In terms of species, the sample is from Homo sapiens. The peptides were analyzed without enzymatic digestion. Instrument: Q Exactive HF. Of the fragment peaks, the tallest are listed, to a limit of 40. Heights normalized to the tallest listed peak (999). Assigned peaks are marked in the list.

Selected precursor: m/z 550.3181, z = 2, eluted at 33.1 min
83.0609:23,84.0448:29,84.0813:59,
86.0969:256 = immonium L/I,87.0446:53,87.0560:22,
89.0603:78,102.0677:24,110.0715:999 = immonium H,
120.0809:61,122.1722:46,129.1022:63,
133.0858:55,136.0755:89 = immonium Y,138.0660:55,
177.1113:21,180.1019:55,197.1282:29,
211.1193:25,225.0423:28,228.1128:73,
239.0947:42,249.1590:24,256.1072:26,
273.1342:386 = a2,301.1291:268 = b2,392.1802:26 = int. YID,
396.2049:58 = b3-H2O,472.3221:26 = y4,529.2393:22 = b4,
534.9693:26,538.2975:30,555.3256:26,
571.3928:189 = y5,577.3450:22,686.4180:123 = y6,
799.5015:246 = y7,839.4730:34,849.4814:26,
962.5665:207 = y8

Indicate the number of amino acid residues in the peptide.
9 residues long.

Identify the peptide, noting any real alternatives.
HYIDVARLL
Match confidence: confident

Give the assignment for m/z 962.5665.
That peak, m/z 962.5665, is y8: the last 8 residues (YIDVARLL), charge 1+.